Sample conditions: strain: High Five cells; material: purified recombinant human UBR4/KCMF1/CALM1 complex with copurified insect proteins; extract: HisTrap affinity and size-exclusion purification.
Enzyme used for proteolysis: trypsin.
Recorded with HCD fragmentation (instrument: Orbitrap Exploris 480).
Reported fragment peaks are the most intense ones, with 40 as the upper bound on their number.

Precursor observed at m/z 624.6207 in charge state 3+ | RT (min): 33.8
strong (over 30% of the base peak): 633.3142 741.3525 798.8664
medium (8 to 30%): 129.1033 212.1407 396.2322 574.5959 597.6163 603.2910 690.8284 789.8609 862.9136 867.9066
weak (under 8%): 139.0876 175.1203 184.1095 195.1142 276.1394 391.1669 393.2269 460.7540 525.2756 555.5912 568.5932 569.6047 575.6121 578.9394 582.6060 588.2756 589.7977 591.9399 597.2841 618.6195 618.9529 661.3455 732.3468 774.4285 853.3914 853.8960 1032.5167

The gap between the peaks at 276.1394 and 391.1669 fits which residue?
The spacing comes out at 115.0275. That corresponds to aspartate (D), residue mass 115.0269.

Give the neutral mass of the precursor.
The expression (m/z − 1.00728) × 3 evaluates to 1870.840 Da.

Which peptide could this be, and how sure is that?
M(ox)KDTDSEEEIREAFR [99%]

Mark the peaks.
[(175.1203, "y1"), (393.2269, "y3"), (396.2322, "y6++"), (460.7540, "y7++"), (525.2756, "y8++"), (589.7977, "y9++"), (633.3142, "y10++"), (690.8284, "y11++"), (741.3525, "y12++"), (798.8664, "y13++"), (862.9136, "y14++"), (575.6121, "y14+++"), (276.1394, "b2"), (391.1669, "b3"), (661.3455, "y5-NH3"), (774.4285, "y6-NH3"), (1032.5167, "y8-NH3"), (732.3468, "y12-H2O++"), (789.8609, "y13-H2O++"), (212.1407, "b2-CH4SO"), (603.2910, "precursor-CH4SO+++"), (618.6195, "precursor-H2O+++"), (618.9529, "precursor-NH3+++")]